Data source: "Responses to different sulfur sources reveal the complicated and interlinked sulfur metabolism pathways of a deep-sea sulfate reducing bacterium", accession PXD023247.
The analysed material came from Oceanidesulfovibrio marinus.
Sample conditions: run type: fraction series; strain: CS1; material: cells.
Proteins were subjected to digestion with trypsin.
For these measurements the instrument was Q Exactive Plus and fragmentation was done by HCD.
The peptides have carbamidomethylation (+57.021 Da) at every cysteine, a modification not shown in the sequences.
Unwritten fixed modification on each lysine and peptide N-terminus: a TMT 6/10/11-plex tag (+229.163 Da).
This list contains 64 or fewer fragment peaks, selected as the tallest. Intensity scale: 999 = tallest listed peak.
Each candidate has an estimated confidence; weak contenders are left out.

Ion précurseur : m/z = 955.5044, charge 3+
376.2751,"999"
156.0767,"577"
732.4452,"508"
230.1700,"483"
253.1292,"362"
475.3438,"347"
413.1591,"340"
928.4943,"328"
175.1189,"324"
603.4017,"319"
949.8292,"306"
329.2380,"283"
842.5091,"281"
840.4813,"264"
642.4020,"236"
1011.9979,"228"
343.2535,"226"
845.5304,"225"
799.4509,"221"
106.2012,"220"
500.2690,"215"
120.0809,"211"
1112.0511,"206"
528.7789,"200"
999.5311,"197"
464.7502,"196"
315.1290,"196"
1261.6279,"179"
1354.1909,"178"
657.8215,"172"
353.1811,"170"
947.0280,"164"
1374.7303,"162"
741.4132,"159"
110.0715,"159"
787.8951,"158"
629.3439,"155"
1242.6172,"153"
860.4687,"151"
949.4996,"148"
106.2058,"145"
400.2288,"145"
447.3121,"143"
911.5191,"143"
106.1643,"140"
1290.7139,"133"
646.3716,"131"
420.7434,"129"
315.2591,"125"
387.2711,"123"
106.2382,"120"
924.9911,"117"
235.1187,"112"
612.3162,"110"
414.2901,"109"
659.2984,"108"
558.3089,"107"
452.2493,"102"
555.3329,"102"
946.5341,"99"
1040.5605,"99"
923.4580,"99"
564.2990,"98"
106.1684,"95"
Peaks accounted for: y1 +R 175.1189, y3 +LV 387.2711, y7 842.5091, y11 1290.7139, y14^2+ +SWR 860.4687, y15^2+ +E 924.9911, y18^2+ +NME 1112.0511, y21^2+ +ALD 1261.6279, b1 +I 343.2535, b2 +A 414.2901, b4 +LD 642.4020, b11^2+ 787.8951, b15^2+ 1011.9979, a1 315.2591, parent-H2O^3+ 949.4996, parent-NH3^3+ 949.8292, imm H 110.0715, intact tag 230.1700
Rank 1: IALDNMEESWRPVHDVNLELVR (0.90)
Modifications: only the fixed ones | Chemical formula: C123[13C]4H203N34[15N]O38S | Theoretical neutral mass: 2863.4854 Da | Share of listed intensity explained: 27% | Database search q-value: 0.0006 | Protein match: Flagellar motor switch protein FliM (fliM, A0A6P1ZF05) | Location: 159-180 | Organism: Oceanidesulfovibrio marinus | Neutral mass: 2863.491 Da | Residues whose order the peaks leave open: L3-D4, N5-E7, S9-R11, P12-D15, V16-E19, L20-V21